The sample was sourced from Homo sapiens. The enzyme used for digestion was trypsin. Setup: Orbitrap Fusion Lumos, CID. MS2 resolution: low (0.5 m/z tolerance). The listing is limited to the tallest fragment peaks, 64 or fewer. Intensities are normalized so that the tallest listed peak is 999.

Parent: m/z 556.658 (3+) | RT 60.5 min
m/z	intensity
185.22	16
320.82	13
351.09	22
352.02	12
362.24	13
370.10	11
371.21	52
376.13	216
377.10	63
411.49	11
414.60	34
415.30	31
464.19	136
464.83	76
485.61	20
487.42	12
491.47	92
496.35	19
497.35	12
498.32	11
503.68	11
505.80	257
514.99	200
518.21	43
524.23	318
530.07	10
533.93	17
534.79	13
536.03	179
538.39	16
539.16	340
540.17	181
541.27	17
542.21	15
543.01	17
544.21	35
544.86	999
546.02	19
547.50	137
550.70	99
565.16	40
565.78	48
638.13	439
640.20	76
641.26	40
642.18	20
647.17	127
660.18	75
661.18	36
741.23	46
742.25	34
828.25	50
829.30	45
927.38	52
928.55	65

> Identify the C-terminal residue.
It is lysine (K).

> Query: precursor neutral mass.
It comes to 1666.952 Da, via (m/z − 1.00728) × 3.

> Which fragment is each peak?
{"y1 +K(tmt)": 376.13, "y2 +Y": 539.16, "y3 +T": 640.20, "y4 +T": 741.23, "y4^2+": 371.21, "b4": 660.18, "b6 +PA": 828.25, "b6^2+": 414.60, "b7 +V": 927.38, "b7^2+": 464.19, "b8^2+ +T": 514.99, "b9^2+ +T": 565.16, "b10^2+ +Y": 647.17, "b8-H2O^2+": 505.80, "b10-H2O^2+": 638.13, "p-H2O^3+": 550.70, "y1 isotope": 377.10, "y3 isotope": 641.26, "b4 isotope": 661.18}

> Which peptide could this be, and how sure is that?
(tmt)-SELTPAVTTYK(tmt) (secure, 99%)

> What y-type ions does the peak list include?
y1, y2, y3 and y4.

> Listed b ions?
b4, b6, b7, b8, b9 and b10.